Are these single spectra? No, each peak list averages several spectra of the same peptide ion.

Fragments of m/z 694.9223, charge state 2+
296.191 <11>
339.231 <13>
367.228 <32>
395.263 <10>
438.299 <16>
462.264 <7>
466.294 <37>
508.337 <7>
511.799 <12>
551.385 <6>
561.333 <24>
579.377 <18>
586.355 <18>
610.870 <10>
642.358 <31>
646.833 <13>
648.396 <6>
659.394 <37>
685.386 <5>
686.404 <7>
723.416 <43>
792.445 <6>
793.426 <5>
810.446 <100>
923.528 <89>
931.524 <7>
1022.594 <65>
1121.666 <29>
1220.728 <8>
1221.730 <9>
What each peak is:
ion	m/z
PVV internal	296.191
a4	339.231
b4	367.228
PVVV internal	395.263
a5	438.299
y8^2	462.264
b5	466.294
PVVVI internal	508.337
y9^2	511.799
a6	551.385
y10^2	561.333
b6	579.377
y5	586.355
y11^2	610.870
b7-H2O	648.396
y12^2	659.394
p-NH3^2	686.404
y6	723.416
y7-NH3	793.426
y7	810.446
y8	923.528
b9	931.524
y9	1022.594
y10	1121.666
y11	1220.728
y11 iso1	1221.730
First choice: APVVVISHQAVLR (0.99)
Elemental formula: C63H109N19O16; Share of listed intensity explained: 92%

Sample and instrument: Sample origin: Zea mays. Which fragmentation method? CID.